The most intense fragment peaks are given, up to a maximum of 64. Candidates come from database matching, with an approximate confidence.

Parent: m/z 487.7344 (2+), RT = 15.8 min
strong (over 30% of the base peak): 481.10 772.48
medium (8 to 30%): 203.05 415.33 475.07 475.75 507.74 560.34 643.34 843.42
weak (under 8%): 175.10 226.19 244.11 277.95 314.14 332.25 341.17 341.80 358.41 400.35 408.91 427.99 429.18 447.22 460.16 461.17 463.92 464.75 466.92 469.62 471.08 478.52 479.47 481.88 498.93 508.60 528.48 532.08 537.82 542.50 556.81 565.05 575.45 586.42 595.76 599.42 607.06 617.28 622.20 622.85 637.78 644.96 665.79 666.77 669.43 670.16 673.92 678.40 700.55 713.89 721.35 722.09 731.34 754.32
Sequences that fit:
* MAEDLGNPK - 0.99
Elemental formula: C40H67N11O15S; Calculated mass: 973.4539 Da; Precursor error: +0.4 ppm; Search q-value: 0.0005; From protein: Indolepyruvate oxidoreductase subunit beta (FXB42_05555, A0A5D0WSA6); Protein positions: 134-142; Taxon: Acetobacterium wieringae; Residues the ladder does not order: P8-K9
Annotation: {"175.10": "a2", "203.05": "b2", "244.11": "y2", "314.14": "b3-H2O", "332.25": "b3", "358.41": "y3", "415.33": "y4", "447.22": "b4", "528.48": "y5", "560.34": "b5", "643.34": "y6", "731.34": "b7", "772.48": "y7", "843.42": "y8"}

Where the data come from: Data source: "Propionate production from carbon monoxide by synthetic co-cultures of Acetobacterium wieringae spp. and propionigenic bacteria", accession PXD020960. Species listed for the study: Acetobacterium wieringae and Anaerotignum neopropionicum DSM 3847. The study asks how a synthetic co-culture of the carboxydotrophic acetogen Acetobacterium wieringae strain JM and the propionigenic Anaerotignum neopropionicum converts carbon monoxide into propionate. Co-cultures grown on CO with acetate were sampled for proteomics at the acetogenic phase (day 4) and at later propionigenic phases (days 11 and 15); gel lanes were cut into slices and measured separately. Conditions of this sample: strain: Acetobacterium wieringae strain JM + Anaerotignum neopropionicum DSM 3847; material: cell pellet; treatment: carbon monoxide with 20 mM acetate; medium: basal medium with 1 mM formate, 0.1 g/L yeast extract, 20 mM acetate, CO/N2/CO2 (50:30:20) headspace; time: day 15; extract: SDS lysate, in-gel trypsin digest; fraction: gel slice 3. Protease: trypsin. Instrument: LTQ Orbitrap (fragmentation by CID). Fragment tolerance: 0.5 m/z.